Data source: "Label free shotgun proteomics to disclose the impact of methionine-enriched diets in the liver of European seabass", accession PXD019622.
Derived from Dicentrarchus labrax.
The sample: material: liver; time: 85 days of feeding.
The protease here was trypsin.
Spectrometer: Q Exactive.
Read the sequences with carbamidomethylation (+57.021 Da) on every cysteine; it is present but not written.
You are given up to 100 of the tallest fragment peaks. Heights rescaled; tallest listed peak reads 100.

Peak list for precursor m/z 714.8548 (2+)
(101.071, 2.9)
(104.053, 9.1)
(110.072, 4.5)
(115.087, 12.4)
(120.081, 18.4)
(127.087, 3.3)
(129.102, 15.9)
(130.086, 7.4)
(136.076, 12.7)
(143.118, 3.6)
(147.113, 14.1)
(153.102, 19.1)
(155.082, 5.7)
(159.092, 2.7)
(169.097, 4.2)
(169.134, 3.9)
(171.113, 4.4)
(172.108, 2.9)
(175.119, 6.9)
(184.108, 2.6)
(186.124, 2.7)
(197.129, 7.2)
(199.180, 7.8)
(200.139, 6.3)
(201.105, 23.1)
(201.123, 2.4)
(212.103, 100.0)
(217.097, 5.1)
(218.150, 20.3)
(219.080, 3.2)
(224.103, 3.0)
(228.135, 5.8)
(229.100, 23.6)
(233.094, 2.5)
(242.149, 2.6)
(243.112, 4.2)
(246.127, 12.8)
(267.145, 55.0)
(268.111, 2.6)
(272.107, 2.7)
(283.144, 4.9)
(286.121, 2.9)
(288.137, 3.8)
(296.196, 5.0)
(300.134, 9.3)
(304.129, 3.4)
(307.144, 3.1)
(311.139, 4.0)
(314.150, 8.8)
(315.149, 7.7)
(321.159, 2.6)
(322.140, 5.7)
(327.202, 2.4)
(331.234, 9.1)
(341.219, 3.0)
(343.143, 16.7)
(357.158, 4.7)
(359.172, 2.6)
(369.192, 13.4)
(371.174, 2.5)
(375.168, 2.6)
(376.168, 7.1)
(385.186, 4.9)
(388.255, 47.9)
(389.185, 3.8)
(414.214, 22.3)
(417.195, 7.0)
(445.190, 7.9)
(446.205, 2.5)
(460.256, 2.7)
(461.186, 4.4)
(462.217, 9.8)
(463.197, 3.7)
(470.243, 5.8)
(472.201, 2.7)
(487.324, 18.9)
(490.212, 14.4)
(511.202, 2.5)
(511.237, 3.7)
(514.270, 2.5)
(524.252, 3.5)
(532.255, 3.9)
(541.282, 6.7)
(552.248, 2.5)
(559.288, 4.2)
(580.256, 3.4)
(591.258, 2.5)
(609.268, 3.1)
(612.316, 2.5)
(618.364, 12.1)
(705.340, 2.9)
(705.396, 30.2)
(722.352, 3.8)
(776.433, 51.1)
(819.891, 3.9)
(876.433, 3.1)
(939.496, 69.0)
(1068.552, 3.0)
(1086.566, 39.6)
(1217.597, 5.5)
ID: GGPMFYASMVGLAK [high]
Mods: none
Calculated monoisotopic mass: 1427.6941 Da
Explained intensity: 66%
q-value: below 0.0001
Observed mass: 1427.695 Da
Order taken from the database: G1-P3
Fragment ions:
104.053 → imm M
120.081 → imm F
127.087 → internal-GP-CO
129.102 → y1-H2O
130.086 → y1-NH3
136.076 → imm Y
143.118 → internal-GL-CO
147.113 → y1
155.082 → internal-GP
171.113 → internal-GL
184.108 → a3
200.139 → y2-H2O
201.105 → internal-PM-CO
201.123 → y2-NH3
212.103 → b3
218.150 → y2
219.080 → internal-SM
229.100 → internal-PM
242.149 → internal-GLA
283.144 → internal-FY-CO
286.121 → internal-GPM
288.137 → internal-MVG
304.129 → internal-YAS-H2O
311.139 → internal-FY
315.149 → a4
322.140 → internal-YAS
331.234 → y3
341.219 → internal-VGLA
343.143 → b4
375.168 → internal-SMVG
376.168 → internal-PMF
388.255 → y4
389.185 → internal-ASMV
462.217 → a5
472.201 → b5-H2O
487.324 → y5
490.212 → b5
618.364 → y6
705.396 → y7
776.433 → y8
939.496 → y9
1068.552 → y10-H2O
1086.566 → y10
1217.597 → y11